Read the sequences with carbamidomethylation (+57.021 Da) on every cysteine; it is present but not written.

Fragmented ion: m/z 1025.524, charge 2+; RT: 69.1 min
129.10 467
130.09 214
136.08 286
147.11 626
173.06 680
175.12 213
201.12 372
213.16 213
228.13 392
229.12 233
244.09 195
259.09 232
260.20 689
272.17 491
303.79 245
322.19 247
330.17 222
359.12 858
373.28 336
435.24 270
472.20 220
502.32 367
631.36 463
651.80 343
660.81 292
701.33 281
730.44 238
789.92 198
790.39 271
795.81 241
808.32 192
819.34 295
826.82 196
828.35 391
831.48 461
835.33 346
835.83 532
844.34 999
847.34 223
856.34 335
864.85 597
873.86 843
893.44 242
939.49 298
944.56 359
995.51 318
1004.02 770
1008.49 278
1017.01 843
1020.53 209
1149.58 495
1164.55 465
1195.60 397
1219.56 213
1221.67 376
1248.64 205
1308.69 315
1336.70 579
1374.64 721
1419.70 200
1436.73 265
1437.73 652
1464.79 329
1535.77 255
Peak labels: y1 +K = 147.11, y2 +I = 260.20, y3 +I = 373.28, y4 +E = 502.32, y5 +E = 631.36, y6 +V = 730.44, y7 +T = 831.48, y8 +L = 944.56, y10 +NY = 1221.67, y11 +D = 1336.70, y12 +K = 1464.79, y13(2+) +N = 789.92, y16(2+) +ADL = 939.49, b1 +(carb)-E = 173.06, b2 +A = 244.09, b3 +D = 359.12, b4 +L = 472.20, b10 = 1219.56, b11(2+) +T = 660.81, y1-H2O = 129.10, y1-NH3 = 130.09, b11-H2O(2+) = 651.80, b12-H2O(2+) = 701.33, p-NH3(2+) = 1017.01, internal TVE = 330.17, immonium Y = 136.08
Candidate peptides:
1) (carb)-EADLNKDNYLTVEEIIK (fairly confident, 90%)
Modifications: carbamylation on the N-terminus | Theoretical neutral mass: 2049.0266 Da | Bonds covered: 15 of 16 | From protein: Reticulocalbin-3 (LOC116295890, A0A6P8HTJ0) | Protein positions: 279-295 | Neutral mass: 2049.033 Da

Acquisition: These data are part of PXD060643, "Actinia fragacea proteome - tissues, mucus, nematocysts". In terms of species, the sample is from Actinia fragacea. The sample: extract: SDT buffer protein extract, trypsin digest. The protease here was trypsin. MS instrument: Q Exactive HF | fragmentation: HCD.